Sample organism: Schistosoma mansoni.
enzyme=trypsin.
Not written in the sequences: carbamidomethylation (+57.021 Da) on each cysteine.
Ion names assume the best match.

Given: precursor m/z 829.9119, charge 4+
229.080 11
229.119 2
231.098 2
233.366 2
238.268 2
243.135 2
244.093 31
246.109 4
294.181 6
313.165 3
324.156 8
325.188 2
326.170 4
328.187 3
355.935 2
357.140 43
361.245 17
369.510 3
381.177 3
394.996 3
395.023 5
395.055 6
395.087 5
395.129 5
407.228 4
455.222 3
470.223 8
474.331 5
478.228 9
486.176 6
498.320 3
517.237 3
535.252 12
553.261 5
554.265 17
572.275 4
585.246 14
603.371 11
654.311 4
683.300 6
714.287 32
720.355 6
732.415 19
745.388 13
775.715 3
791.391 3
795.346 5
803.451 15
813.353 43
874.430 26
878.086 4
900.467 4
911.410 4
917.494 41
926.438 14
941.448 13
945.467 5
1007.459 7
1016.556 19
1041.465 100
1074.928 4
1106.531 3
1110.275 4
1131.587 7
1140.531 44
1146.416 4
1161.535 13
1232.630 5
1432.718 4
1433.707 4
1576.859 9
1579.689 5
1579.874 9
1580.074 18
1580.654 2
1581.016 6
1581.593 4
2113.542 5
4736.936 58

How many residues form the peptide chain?
31 amino acid residues.

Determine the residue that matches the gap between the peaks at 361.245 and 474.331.
The observed gap, 113.086, agrees with the residue mass of leucine or isoleucine (L/I), 113.084.

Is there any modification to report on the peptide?
No, there is none to report.

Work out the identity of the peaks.
b9	1041.465
b10	1140.531
b7	813.353
y8	917.494
b6	714.287
y6	732.415
y9	1016.556
y3	361.245
y7	803.451
b8	926.438
b5	585.246
int(PGPPEG)	535.252
y5	603.371
int(PGPPE)	478.228
int(PPE)	324.156
y10	1131.587
b4	486.176
b7-H2O	795.346
y11	1232.630
y4	474.331
y13	1432.718
y8-NH3	900.467
int(GPPE)	381.177
int(VEV)	328.187
int(VE)	229.119
int(LE)	243.135

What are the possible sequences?
TSCHVEVLDVPGPPEGPLEATDVNAEEITLK (99%)

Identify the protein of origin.
non-specific serine/threonine protein kinase (A0A5K4ELN3), residues 2060 to 2090; it is shared, with other genes numbering 1.

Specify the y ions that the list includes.
y3, y4, y5, y6, y7, y8, y9, y10, y11 and y13.

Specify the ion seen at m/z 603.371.
For m/z 603.371, the assignment is y5: the last 5 residues (EITLK), charge 1+.